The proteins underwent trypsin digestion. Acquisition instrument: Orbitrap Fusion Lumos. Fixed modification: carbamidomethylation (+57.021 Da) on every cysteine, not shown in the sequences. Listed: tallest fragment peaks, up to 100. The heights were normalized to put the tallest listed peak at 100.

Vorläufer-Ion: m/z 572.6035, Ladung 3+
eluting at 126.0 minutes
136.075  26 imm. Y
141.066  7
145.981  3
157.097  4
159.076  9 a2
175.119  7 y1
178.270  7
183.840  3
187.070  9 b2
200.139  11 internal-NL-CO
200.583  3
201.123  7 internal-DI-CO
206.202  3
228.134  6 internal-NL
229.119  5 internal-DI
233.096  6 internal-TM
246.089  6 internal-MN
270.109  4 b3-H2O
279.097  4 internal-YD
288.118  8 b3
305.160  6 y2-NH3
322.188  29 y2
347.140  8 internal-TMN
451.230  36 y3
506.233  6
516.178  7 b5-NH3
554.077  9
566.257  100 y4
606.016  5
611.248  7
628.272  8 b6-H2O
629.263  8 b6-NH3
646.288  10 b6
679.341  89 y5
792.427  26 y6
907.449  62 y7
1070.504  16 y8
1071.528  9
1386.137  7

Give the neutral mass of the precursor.
It is 1714.789 Da, since (m/z − 1.00728) × 3 gives that value.

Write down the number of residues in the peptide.
14 amino acid residues.

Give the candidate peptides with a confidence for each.
GETMNLYDIIDEFR
Conf.: 0.99

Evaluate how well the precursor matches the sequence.
The theoretical value, m/z 572.6030, yields a relative error of +0.8 ppm.

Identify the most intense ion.
The ion observed at m/z 566.257 is y4. It represents the last 4 residues (DEFR), charge 1+.